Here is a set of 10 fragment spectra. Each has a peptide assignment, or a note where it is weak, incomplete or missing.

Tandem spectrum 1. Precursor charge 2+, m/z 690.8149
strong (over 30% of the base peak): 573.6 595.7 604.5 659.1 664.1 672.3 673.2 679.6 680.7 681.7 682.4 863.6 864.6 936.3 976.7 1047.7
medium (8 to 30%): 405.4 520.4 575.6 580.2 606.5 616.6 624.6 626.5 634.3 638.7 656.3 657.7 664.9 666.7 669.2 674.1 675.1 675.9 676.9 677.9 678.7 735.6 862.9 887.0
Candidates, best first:
1) M(+15.99)WALQESESQR [very strong]
Calculated monoisotopic mass: 1379.6140 Da | Backbone bonds with an ion: 5 of 10
Peaks accounted for:
606.5	y5
735.6	y6
863.6	y7
976.7	y8
1047.7	y9
405.4	b3
681.7	prec-H2O²⁺

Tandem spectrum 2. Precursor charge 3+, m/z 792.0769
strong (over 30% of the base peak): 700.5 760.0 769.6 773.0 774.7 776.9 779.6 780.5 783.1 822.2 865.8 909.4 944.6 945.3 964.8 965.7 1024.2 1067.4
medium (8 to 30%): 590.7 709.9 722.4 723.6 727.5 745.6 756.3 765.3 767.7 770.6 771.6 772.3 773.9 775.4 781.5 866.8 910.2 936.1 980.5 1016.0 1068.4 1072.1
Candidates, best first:
1) AAVSSAASSSPDYKPLDLGPAELK [strong]
Calculated monoisotopic mass: 2373.2064 Da | Backbone bonds with an ion: 6 of 23 | From protein: Cyanobacterial aminoacyl-tRNA synthetase CAAD domain-containing protein (SELMODRAFT_423707, D8SMM1)
Peaks accounted for:
727.5	y7
822.2	y15²⁺
865.8	y16²⁺
944.6	y18²⁺
980.5	y19²⁺
1067.4	y21²⁺
909.4	b19²⁺ or y17²⁺

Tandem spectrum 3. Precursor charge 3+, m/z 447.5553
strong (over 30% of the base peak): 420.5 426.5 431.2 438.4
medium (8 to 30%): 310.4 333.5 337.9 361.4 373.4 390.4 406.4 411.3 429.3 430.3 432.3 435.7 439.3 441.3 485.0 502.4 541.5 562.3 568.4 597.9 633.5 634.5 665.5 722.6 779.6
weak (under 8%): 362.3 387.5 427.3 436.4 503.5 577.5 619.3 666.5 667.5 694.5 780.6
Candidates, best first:
1) M(+15.99)REEGGYELIK [weak]
2) M(+15.99)REEGGYEIIK [weak]
Leucine and isoleucine cannot be told apart here.
Peaks accounted for for the first candidate:
373.4	y3
502.4	y4
665.5	y5
333.5	y5²⁺
722.6	y6
779.6	y7
390.4	y7²⁺
562.3	b4
619.3	b5
310.4	b5²⁺
420.5	b7²⁺
485.0	b8²⁺
541.5	b9²⁺
411.3	b7-H2O²⁺
503.5	y4 iso1
666.5	y5 iso1

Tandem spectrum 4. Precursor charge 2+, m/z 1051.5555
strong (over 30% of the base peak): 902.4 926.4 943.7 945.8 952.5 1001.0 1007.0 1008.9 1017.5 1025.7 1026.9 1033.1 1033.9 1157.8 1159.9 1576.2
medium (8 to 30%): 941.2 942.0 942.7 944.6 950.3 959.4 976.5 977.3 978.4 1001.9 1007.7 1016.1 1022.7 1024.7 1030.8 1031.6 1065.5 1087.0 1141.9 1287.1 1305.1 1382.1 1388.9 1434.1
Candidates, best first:
1) LEGGAVAAEFLTPTGLEEGIK [strong]
Calculated monoisotopic mass: 2101.0943 Da | Backbone bonds with an ion: 6 of 20 | From protein: SAP domain-containing protein (SELMODRAFT_444007, D8S681)
Peaks accounted for:
943.7	y9
1157.8	y11
1305.1	y12
1434.1	y13
1576.2	y15
902.4	y18²⁺
945.8	b10
1159.9	b12
1141.9	b12-H2O
944.6	y9 iso1

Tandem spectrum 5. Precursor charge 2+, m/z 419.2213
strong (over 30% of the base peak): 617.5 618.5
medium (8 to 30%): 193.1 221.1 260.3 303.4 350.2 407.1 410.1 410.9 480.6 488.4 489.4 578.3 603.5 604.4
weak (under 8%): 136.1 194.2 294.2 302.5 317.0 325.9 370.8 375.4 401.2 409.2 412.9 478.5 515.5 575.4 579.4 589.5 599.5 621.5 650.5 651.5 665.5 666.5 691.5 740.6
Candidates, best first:
1) GYELDLK [very strong]
Calculated monoisotopic mass: 836.4280 Da | Backbone bonds with an ion: 5 of 6
Peaks accounted for:
260.3	y2
375.4	y3
488.4	y4
617.5	y5
221.1	b2
350.2	b3
578.3	b5
691.5	b6
193.1	a2
410.1	prec-H2O²⁺
136.1	Imm-Y
489.4	y4 iso1
579.4	b5 iso1
618.5	y5 iso1

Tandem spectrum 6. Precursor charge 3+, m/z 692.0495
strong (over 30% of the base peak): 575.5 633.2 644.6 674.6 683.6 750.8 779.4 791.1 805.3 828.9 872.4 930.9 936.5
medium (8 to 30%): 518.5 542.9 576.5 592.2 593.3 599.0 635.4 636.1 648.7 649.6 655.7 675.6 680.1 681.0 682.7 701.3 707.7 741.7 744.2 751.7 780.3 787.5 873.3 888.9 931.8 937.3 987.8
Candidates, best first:
1) DVSGSFRPGVLTALVGVSGAGK [strong]
Calculated monoisotopic mass: 2073.1219 Da | Backbone bonds with an ion: 8 of 21
Peaks accounted for:
518.5	y6
575.5	y7
674.6	y8
787.5	y9
930.9	y20²⁺
644.6	b13²⁺
701.3	b14²⁺
750.8	b15²⁺
779.4	b16²⁺
828.9	b17²⁺
872.4	b18²⁺
936.5	b20²⁺
741.7	y16²⁺ or b15-H2O²⁺
576.5	y7 iso1
675.6	y8 iso1

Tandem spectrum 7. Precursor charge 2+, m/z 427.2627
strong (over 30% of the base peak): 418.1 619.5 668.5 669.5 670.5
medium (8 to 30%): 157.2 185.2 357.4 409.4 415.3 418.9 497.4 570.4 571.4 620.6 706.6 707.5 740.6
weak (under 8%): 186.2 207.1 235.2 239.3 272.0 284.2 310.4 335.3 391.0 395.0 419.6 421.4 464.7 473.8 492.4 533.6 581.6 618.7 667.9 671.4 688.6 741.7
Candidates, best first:
1) LAVFLYK [strong]
Calculated monoisotopic mass: 852.5109 Da | Backbone bonds with an ion: 4 of 6
Peaks accounted for:
570.4	y4
669.5	y5
335.3	y5²⁺
740.6	y6
185.2	b2
284.2	b3
707.5	b6
157.2	a2
418.1	prec-H2O²⁺
670.5	y5 iso1
741.7	y6 iso1

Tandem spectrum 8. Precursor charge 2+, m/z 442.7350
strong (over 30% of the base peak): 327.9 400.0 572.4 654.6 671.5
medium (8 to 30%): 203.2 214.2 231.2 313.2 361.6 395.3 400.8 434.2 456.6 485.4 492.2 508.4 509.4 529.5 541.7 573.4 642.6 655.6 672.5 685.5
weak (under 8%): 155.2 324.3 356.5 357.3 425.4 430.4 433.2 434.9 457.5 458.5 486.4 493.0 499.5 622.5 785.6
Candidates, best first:
1) VNVSFYR [strong]
Calculated monoisotopic mass: 883.4552 Da | Backbone bonds with an ion: 4 of 6 | From protein: Uncharacterized protein (SELMODRAFT_157263, D8SPS2)
Peaks accounted for:
485.4	y3
572.4	y4
671.5	y5
785.6	y6
214.2	b2
313.2	b3
400.0	b4
529.5	b5-H2O
486.4	y3 iso1
573.4	y4 iso1
672.5	y5 iso1

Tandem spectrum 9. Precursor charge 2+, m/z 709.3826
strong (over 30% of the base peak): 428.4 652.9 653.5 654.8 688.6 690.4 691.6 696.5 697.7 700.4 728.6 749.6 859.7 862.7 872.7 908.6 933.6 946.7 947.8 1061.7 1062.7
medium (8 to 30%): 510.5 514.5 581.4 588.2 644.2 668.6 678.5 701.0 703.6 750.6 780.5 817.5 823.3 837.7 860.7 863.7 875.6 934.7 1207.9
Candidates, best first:
1) IPNFSGVFQPVGR [very strong]
Calculated monoisotopic mass: 1416.7514 Da | Backbone bonds with an ion: 7 of 12
Peaks accounted for:
428.4	y4
703.6	y6
859.7	y8
946.7	y9
1207.9	y11
652.9	y12²⁺
862.7	b8
644.2	y12-H2O²⁺
700.4	prec-H2O²⁺
860.7	y8 iso1
863.7	b8 iso1
947.8	y9 iso1

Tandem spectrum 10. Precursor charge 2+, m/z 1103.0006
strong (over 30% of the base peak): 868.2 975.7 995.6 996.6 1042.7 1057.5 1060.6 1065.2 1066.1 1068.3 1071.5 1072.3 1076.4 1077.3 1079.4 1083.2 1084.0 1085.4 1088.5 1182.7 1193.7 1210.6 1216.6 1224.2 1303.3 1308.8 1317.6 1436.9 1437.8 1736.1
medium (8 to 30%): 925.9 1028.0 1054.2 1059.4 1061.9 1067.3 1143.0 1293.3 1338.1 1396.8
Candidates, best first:
1) QAVAQAEAGADVVSPSDMMDGR [weak]
Peaks accounted for:
995.6	y9
1193.7	y11
1308.8	y12
1436.9	y14
996.6	y9 iso1
1437.8	y14 iso1

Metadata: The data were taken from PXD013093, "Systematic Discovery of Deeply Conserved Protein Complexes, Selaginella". The biological source of the sample is Selaginella moellendorffii. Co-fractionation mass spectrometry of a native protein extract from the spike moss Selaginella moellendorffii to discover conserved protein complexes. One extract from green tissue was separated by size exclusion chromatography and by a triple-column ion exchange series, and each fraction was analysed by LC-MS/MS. Digestion: trypsin. What were the spectra measured on? Orbitrap Fusion Lumos. Fragment m/z values are accurate only to about 0.5.